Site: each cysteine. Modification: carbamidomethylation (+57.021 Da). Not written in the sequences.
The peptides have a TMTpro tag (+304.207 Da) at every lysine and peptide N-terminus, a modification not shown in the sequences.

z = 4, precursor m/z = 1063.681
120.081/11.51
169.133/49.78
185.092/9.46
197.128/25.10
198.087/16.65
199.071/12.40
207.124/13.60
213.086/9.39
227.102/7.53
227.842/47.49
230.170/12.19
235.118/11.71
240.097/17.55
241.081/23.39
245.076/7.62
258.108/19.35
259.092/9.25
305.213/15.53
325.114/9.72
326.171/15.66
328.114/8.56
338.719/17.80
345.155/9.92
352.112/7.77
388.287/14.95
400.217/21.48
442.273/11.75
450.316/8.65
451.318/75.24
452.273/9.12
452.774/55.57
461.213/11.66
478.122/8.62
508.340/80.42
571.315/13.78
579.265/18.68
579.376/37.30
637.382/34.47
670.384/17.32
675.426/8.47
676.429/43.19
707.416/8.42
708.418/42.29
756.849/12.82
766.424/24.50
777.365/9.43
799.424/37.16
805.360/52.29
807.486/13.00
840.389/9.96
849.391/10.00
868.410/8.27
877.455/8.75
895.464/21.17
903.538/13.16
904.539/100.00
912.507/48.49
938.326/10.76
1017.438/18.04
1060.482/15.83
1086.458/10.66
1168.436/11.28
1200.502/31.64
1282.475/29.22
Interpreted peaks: no assignments
First choice: no confident match
Observed mass: 4250.695 Da

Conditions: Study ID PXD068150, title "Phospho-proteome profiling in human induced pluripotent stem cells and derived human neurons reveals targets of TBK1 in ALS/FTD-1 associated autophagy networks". The sample under study is from Homo sapiens. Sample details: method: TMTpro 18-plex, Orbitrap HCD MS2. For digestion, trypsin was used. Peptides were fragmented with HCD.